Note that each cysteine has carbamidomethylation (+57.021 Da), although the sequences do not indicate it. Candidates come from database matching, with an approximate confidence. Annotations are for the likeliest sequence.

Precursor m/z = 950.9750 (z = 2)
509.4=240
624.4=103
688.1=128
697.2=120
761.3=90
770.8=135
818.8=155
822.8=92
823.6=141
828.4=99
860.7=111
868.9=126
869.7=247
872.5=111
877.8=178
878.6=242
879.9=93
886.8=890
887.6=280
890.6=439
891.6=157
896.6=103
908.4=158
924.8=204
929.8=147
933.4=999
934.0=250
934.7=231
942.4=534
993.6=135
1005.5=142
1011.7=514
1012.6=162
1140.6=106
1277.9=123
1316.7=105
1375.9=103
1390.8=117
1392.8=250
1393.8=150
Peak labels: 509.4 y4, 624.4 y5, 697.2 b12^2+, 761.3 y6, 872.5 y7-18, 878.6 b8-18, 886.8 y15^2+, 890.6 y7, 891.6 y7 isotope, 896.6 b8, 942.4 p-18^2+, 993.6 b9-18, 1005.5 y8, 1011.7 b9, 1012.6 b9 isotope, 1140.6 b10, 1277.9 b11, 1316.7 y11, 1392.8 b12, 1393.8 b12 isotope
Peptide matches:
  EVRLSPTIDEHDFNTK (99%)
Mods: none
Formula: C82H129N23O29
Calculated mass: 1899.9327 Da
Share of listed intensity explained: 54%
Protein's organism: Bacillus subtilis
Measured neutral mass: 1899.935 Da
Residues whose order the peaks leave open: V2-S5, P6-I8, F13-K16

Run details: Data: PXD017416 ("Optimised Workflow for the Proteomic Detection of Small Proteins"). Derived from Bacillus subtilis subsp. subtilis str. 168. Experimental condition: strain: 168 trp+; material: cells; extract: Lys-C digest; method: LTQ Orbitrap Elite, CID. Which fragmentation method? CID. Fragments were measured at unit resolution, so match them within 0.5 m/z.